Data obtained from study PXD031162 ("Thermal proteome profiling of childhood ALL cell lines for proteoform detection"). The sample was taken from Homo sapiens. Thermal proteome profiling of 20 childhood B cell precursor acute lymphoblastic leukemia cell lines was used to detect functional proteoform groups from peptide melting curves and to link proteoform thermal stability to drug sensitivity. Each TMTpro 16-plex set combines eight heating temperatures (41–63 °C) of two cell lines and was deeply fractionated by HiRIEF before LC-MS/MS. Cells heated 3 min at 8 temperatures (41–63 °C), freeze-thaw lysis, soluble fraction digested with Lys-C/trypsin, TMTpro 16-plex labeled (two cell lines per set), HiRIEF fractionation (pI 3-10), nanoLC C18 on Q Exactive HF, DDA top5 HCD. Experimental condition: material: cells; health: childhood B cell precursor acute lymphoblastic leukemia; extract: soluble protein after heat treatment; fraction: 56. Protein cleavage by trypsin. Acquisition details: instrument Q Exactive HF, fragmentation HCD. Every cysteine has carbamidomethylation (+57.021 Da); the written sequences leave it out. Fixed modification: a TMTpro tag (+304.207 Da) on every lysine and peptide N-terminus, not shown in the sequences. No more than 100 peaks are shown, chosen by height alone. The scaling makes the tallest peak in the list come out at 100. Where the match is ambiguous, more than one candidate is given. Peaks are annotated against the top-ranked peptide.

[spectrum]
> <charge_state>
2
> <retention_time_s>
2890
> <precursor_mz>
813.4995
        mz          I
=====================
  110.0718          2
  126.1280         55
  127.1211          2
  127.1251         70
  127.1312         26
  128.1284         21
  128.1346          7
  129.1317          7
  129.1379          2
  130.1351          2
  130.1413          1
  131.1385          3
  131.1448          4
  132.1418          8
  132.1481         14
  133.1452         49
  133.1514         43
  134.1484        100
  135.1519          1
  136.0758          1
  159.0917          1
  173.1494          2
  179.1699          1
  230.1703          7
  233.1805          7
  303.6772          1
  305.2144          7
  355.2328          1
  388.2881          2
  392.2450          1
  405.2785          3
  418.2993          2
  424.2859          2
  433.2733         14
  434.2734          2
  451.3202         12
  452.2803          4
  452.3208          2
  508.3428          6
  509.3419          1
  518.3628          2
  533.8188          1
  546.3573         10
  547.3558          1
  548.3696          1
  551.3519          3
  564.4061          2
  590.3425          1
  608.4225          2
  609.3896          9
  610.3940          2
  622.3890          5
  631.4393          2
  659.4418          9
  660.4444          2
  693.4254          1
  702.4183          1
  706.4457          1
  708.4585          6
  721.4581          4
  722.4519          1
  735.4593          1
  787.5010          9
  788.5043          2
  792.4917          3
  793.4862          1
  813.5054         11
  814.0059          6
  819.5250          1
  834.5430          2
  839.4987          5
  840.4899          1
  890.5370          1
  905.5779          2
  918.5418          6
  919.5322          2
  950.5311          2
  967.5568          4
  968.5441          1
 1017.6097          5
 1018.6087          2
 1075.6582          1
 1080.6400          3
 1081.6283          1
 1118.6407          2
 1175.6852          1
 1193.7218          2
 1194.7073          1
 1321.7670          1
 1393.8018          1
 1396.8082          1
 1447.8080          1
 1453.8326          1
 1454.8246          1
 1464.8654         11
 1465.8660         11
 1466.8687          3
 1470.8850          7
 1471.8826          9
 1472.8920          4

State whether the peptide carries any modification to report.
No modification to report.

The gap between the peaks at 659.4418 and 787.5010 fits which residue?
The step is 128.0592; glutamine (Q) has residue mass 128.0586 and matches it.

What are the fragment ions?
451.3202 y1 +K | 508.3428 y2 +G | 609.3896 y3 +T | 708.4585 y4 +V | 839.4987 y5 +M | 967.5568 y6 +Q | 1080.6400 y7 +L | 1193.7218 y8 +L | 433.2733 b1 +Q | 546.3573 b2 +L | 659.4418 b3 +L | 787.5010 b4 +Q | 918.5418 b5 +M | 1017.6097 b6 +V | 1175.6852 b8 +TG | 950.5311 y6-NH3 | 405.2785 a1 | 518.3628 a2 | 813.5054 precursor++ | 355.2328 internal LLQ | 305.2144 intact tag | 126.1280 reporter ion | 127.1211 reporter ion | 127.1251 reporter ion | 127.1312 reporter ion | 128.1284 reporter ion | 128.1346 reporter ion | 129.1317 reporter ion | 129.1379 reporter ion | 130.1351 reporter ion | 130.1413 reporter ion | 131.1385 reporter ion | 131.1448 reporter ion | 132.1418 reporter ion | 132.1481 reporter ion | 133.1452 reporter ion | 133.1514 reporter ion | 134.1484 reporter ion | 135.1519 reporter ion | 434.2734 b1 isotope | 452.3208 y1 isotope | 509.3419 y2 isotope | 547.3558 b2 isotope | 610.3940 y3 isotope | 660.4444 b3 isotope | 788.5043 b4 isotope | 814.0059 precursor++ isotope | 1018.6087 b6 isotope

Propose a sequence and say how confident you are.
QLLQMVTGK [firm]
Probably mixed in: FVAVLGGNIK [z=2] - 551.3519 b2 | 564.4061 y2 | 622.3890 b3 | 721.4581 b4 | 792.4917 y5 | 834.5430 b5 | 905.5779 y6